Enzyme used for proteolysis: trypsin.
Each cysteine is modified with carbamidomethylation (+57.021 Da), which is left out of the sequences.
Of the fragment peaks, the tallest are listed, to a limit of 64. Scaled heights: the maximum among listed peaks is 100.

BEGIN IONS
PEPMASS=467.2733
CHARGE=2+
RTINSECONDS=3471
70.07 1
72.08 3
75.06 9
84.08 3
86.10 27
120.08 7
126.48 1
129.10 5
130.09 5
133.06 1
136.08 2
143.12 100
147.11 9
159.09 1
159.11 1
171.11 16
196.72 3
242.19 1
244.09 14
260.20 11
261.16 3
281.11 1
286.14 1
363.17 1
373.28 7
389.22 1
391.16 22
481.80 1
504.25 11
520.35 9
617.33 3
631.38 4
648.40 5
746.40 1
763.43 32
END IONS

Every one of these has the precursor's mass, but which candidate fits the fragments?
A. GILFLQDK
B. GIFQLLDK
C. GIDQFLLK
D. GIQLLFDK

The answer is GIDQFLLK, option C. Totals of matched b and y ions: 3 for A, 3 for B, 8 for C and 3 for D.

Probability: 99%
Identified fragments: 147.11 (y1 +K); 260.20 (y2 +L); 373.28 (y3 +L); 520.35 (y4 +F); 648.40 (y5 +Q); 763.43 (y6 +D); 171.11 (b2 +GI); 286.14 (b3 +D); 129.10 (y1-18); 130.09 (y1-17); 242.19 (y2-18); 631.38 (y5-17); 746.40 (y6-17); 143.12 (a2); 244.09 (internal-DQ); 261.16 (internal-FL); 389.22 (internal-QFL); 391.16 (internal-DQF); 504.25 (internal-IDQF); 84.08 (imm. K-17); 86.10 (imm. L/I); 120.08 (imm. F)